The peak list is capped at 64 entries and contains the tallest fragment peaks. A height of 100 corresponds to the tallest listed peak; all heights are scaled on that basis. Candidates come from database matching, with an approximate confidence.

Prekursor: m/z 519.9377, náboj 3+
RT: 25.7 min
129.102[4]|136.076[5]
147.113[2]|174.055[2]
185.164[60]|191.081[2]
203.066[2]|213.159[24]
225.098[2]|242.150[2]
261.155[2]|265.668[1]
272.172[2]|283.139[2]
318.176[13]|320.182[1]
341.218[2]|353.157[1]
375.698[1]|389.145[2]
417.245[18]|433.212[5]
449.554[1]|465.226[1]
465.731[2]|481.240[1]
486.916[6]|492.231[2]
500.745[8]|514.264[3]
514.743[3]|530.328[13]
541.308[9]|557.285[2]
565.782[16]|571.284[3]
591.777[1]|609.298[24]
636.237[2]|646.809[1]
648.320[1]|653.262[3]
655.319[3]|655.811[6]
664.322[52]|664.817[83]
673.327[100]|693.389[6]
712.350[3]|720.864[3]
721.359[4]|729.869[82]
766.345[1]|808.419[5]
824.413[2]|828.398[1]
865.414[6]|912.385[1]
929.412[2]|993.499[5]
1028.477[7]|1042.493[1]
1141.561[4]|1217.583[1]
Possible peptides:
* VLQSHGQDYLVGNK, 0.99
Formula: C68H108N20O22 | Calculated mass: 1556.7947 Da | Error: -2.2 ppm | Share of listed intensity explained: 89% | Bonds covered: 12 of 13 | Order not fixed by the main ion series: G6-Q7
Assignments:
147.113  y1 +K
261.155  y2 +N
318.176  y3 +G
417.245  y4 +V
530.328  y5 +L
265.668  y5++
693.389  y6 +Y
808.419  y7 +D
993.499  y9 +GQ
565.782  y10++ +H
1217.583  y11 +S
609.298  y11++
673.327  y12++ +Q
729.869  y13++ +L
486.916  y13+++
213.159  b2 +VL
341.218  b3 +Q
375.698  b7++
865.414  b8 +D
433.212  b8++
1028.477  b9 +Y
514.743  b9++
1141.561  b10 +L
571.284  b10++
129.102  y1-H2O
664.322  y12-H2O++
664.817  y12-NH3++
720.864  y13-H2O++
721.359  y13-NH3++
185.164  a2
514.264  parent-NH3+++
225.098  SH internal
242.150  LQ internal
353.157  QSH internal
136.076  immonium Y

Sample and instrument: Sample details: run type: standard. The experiment used HCD for fragmentation. These are synthetic peptides, not a digest.